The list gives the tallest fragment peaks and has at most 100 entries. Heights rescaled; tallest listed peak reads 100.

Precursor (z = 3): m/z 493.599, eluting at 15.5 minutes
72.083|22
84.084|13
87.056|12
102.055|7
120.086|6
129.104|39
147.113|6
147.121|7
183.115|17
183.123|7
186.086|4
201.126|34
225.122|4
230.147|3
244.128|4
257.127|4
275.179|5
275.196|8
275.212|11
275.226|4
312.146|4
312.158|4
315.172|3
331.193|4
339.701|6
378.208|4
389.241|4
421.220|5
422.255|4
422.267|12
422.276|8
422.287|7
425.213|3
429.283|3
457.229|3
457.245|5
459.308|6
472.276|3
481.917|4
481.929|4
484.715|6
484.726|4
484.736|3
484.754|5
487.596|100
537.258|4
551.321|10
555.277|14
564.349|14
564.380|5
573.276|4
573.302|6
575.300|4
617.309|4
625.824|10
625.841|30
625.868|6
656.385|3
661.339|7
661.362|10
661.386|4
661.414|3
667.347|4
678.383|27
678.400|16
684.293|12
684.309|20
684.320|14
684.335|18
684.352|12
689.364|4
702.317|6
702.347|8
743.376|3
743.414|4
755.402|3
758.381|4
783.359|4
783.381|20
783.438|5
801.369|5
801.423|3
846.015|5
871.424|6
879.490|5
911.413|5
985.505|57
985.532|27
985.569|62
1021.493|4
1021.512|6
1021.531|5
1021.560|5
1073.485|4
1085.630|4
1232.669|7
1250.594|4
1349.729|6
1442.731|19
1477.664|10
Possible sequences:
* EVTKDEVNAAFKK - firm
Calculated monoisotopic mass: 1477.7777 Da; Share of listed intensity explained: 41%; Backbone bonds with an ion: 9 of 12; Precursor neutral mass: 1477.775 Da; Order not shown by the fragments: T3-K4, D5-E6
Peak assignments: [(147.113, "y1"), (275.212, "y2"), (422.276, "y3"), (564.349, "y5"), (678.400, "y6"), (339.701, "y6++"), (389.241, "y7++"), (1021.531, "y9"), (625.841, "y11++"), (1349.729, "y12"), (702.317, "b6"), (129.104, "y1-H2O"), (661.362, "y6-NH3"), (331.193, "y6-NH3++"), (1232.669, "y11-H2O"), (312.158, "b3-H2O"), (555.277, "b5-H2O"), (684.320, "b6-H2O"), (783.381, "b7-H2O"), (484.736, "b9-H2O++"), (102.055, "a1"), (201.126, "a2"), (487.596, "p-H2O+++"), (257.127, "int(NAA)"), (72.083, "V immonium"), (87.056, "N immonium")]

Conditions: Species of origin: Streptomyces globisporus. Recorded for this sample: material: mycelium; setting: rhizosphere isolate of wild medicinal plants; medium: ISP-4 broth; time: 3 days growth; extract: intracellular proteins, tryptic digest. Enzymatic digestion was performed using trypsin. Acquired on TripleTOF 5600.